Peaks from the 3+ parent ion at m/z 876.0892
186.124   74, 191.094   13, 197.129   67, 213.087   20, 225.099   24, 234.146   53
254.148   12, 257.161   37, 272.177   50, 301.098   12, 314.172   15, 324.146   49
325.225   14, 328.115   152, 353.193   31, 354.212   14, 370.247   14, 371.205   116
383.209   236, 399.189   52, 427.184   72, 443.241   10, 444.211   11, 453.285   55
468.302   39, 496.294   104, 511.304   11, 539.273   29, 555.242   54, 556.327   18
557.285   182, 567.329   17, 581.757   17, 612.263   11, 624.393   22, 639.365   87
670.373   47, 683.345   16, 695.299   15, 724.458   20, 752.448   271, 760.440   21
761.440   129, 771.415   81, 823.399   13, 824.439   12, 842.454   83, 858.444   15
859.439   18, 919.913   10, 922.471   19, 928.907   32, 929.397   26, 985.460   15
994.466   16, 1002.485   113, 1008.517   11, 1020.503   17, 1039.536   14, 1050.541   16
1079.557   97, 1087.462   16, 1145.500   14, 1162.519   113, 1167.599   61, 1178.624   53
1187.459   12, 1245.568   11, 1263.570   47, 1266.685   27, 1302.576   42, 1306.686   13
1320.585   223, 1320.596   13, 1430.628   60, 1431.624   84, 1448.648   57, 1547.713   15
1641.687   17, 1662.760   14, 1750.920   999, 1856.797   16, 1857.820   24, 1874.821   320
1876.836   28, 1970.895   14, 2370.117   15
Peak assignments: int GK (186.124), int PV (197.129), int PD (213.087), int HS (225.099), y2 (234.146), b3 (257.161), int WH (324.146), int KPV (325.225), int PDD (328.115), y3-H2O (353.193), b4 (354.212), y3 (371.205), int PVW (383.209), int PDDV (427.184), b5 (453.285), int PVWI (496.294), int KPVW (511.304), y4-H2O (539.273), int PDDVQ (555.242), y4 (557.285), y9^2+ (581.757), int PDDVQG (612.263), b6 (639.365), y5 (670.373), a7 (724.458), b7 (752.448), y6 (771.415), y7-H2O (824.439), y7 (842.454), b17-NH3^2+ (919.913), y16-H2O^2+ (928.907), y16-NH3^2+ (929.397), y8-NH3 (985.460), y17^2+ (994.466), y8 (1002.485), b10 (1079.557), y9-NH3 (1145.500), y9 (1162.519), b11 (1178.624), y10-H2O (1245.568), y10 (1263.570), y11-H2O (1302.576), b12 (1306.686), y11 (1320.585), y12-H2O (1430.628), y12-NH3 (1431.624), y12 (1448.648), y13 (1547.713), y16-H2O (1856.797), y16 (1874.821), y17-NH3 (1970.895), y20 (2370.117)
Assignment: AGKPVWIPDDVQGTC[+57.0215]C[+57.0215]ATIWHSK
Est. probability: 0.99
Modified residues: carbamidomethylation on C15 and carbamidomethylation on C16; Theoretical neutral mass: 2625.2468 Da; Intensity explained: 66%; Residues whose order the peaks leave open: A1-K3, P8-D10, S22-K23

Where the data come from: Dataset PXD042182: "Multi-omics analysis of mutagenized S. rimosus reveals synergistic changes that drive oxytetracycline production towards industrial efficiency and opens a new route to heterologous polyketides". Sample source (organism): Streptomyces rimosus subsp. rimosus. The sample: material: cells. Proteins were proteolysed with trypsin. Which instrument? Q Exactive HF. Where isotope peaks gave a fragment's charge, it was converted to its singly charged m/z.